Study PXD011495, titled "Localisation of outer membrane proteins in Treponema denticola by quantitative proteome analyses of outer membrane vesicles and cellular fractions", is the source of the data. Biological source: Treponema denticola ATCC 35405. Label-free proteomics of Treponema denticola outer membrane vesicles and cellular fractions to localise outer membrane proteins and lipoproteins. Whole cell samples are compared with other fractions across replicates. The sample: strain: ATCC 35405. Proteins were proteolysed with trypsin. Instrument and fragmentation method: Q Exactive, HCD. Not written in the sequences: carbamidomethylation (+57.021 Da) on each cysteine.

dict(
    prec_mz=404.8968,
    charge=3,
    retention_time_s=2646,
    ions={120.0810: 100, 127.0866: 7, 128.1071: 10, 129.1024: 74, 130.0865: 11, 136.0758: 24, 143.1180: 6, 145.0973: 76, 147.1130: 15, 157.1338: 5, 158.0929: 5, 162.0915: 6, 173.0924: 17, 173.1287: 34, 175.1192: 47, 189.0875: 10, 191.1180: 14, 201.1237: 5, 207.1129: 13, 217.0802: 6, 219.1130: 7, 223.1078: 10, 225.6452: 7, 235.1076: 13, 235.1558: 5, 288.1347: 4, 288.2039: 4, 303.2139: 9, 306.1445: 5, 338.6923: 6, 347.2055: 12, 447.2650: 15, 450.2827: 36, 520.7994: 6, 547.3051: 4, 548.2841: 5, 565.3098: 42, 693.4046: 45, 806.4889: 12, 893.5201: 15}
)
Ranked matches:
1. TAFSIKDFKR | confident, 99%
Elemental formula: C56H89N15O15
Calculated monoisotopic mass: 1211.6663 Da
Precursor error: +1.9 ppm
Explained intensity: 73%
Cleavages seen: 8 of 9
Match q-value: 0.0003
Neutral mass: 1211.669 Da
Labelled peaks:
* 120.0810 = imm. F
* 145.0973 = a2
* 158.0929 = y1-NH3
* 173.0924 = b2
* 173.1287 = int(SI-CO)
* 175.1192 = y1
* 191.1180 = int(AF-CO)
* 201.1237 = int(SI)
* 207.1129 = int(FS-CO)
* 219.1130 = int(AF)
* 225.6452 = y3^2
* 235.1076 = int(FS)
* 288.1347 = int(AFS-H2O)
* 303.2139 = y2
* 306.1445 = int(AFS)
* 338.6923 = y5-NH3^2
* 347.2055 = y5^2
* 447.2650 = y7^2
* 450.2827 = y3
* 520.7994 = y8^2
* 548.2841 = y4-NH3
* 565.3098 = y4
* 693.4046 = y5
* 806.4889 = y6
* 893.5201 = y7